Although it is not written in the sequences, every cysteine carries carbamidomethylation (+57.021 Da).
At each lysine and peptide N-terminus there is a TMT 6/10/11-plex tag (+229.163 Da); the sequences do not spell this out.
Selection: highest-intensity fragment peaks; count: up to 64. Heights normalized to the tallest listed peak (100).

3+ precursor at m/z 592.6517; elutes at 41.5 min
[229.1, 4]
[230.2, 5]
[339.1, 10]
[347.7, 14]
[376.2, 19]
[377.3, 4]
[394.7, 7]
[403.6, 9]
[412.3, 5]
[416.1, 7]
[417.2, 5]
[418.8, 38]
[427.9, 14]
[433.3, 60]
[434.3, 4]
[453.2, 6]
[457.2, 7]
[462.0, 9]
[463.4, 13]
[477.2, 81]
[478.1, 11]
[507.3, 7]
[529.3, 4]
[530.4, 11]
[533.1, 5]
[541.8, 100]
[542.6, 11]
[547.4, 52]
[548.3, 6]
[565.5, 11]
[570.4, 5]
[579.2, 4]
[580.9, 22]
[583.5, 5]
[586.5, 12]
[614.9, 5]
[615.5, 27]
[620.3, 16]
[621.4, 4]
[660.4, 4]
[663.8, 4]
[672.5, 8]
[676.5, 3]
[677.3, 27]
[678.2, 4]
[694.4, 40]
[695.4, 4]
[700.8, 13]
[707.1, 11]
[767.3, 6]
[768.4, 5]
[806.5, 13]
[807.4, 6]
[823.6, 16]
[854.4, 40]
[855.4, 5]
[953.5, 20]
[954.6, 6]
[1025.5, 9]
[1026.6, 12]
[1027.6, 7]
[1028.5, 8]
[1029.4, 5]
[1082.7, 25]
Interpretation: GAVYSM(ox)VEFNGK
Estimated confidence: 0.99
Monoisotopic mass: 1774.9330 Da; Intensity explained: 73%; Backbone bonds with an ion: 8 of 11; Residues whose order the peaks leave open: G1-V3, S5-M6
Ions assigned: 376.2 y1, 433.3 y2, 547.4 y3, 694.4 y4, 347.7 y4^2, 823.6 y5, 412.3 y5^2, 462.0 y6^2, 660.4 y9^2, 457.2 b3, 620.3 b4, 854.4 b6, 427.9 b6^2, 953.5 b7, 477.2 b7^2, 541.8 b8^2, 615.5 b9^2, 672.5 b10^2, 529.3 y3-H2O, 530.4 y3-NH3, 676.5 y4-H2O, 677.3 y4-NH3, 806.5 y5-NH3, 418.8 b6-H2O^2, 700.8 b11^2 or y10-H2O^2, 377.3 y1 isotope, 434.3 y2 isotope, 548.3 y3 isotope, 621.4 b4 isotope, 678.2 y4-NH3 isotope, 695.4 y4 isotope, 807.4 y5-NH3 isotope, 855.4 b6 isotope, 954.6 b7 isotope

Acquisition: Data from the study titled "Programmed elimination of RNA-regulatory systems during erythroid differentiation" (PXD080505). Species listed for the study: Homo sapiens and Mus musculus. The study asks how the CTLH (GID) ubiquitin ligase complex, directed by YPEL5, eliminates RNA-regulatory proteins during late erythropoiesis. These runs are the 12 basic reversed-phase fractions of one TMT-multiplexed proteomics experiment on sorted blood reticulocytes, apparently comparing mice deficient in UBE2H or MAEA (CTLH pathway components) with controls. Recorded for this sample: material: sorted blood reticulocytes; method: TMT multiplexed, SPS-MS3 with FAIMS; fraction: BPRP fraction 12. The digesting enzyme was trypsin. The fragments were produced by CID. MS2 resolution: low (0.5 m/z tolerance).